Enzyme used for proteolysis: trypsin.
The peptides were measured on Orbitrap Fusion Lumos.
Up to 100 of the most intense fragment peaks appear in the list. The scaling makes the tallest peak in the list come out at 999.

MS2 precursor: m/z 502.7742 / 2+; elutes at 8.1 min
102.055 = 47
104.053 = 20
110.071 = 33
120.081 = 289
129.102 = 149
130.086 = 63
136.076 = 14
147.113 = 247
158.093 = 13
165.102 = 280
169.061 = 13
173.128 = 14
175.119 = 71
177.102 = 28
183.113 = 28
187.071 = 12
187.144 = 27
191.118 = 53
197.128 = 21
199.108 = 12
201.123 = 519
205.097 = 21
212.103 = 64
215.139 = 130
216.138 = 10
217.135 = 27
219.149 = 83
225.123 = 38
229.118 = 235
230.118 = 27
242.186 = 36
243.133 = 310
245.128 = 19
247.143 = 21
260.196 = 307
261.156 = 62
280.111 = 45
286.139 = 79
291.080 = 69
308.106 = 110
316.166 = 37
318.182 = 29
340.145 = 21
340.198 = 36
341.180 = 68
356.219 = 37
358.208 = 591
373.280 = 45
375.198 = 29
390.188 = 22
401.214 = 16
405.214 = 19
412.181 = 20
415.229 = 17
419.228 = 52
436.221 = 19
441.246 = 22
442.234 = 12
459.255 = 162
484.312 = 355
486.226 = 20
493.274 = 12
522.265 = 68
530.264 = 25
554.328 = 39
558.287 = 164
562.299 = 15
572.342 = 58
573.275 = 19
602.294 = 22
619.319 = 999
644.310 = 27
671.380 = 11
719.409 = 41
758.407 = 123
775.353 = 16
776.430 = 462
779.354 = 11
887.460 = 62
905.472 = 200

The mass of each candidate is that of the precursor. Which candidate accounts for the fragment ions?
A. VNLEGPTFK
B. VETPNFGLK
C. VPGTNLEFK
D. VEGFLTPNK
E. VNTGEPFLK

Option D.

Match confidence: 0.99
Ions assigned: y3 (358.208), a2 (201.123), y7 (776.430), F immonium (120.081), y1 (147.113), b2 (229.118), y8 (905.472), y4 (459.255), y1-H2O (129.102), internal LT (215.139), b3 (286.139), y3-NH3 (341.180), internal PN (212.103), y1-NH3 (130.086), y2 (261.156), y8-H2O (887.460), y5 (572.342), internal GFLT (419.228), E immonium (102.055), y6 (719.409), y5-H2O (554.328), y3-H2O (340.198), internal GFL (318.182), internal GF-CO (177.102), internal LT-CO (187.144), y4-H2O (441.246), internal LT-H2O (197.128), internal GF (205.097), internal EG-H2O (169.061), internal TP (199.108), y4-NH3 (442.234), internal EG (187.071)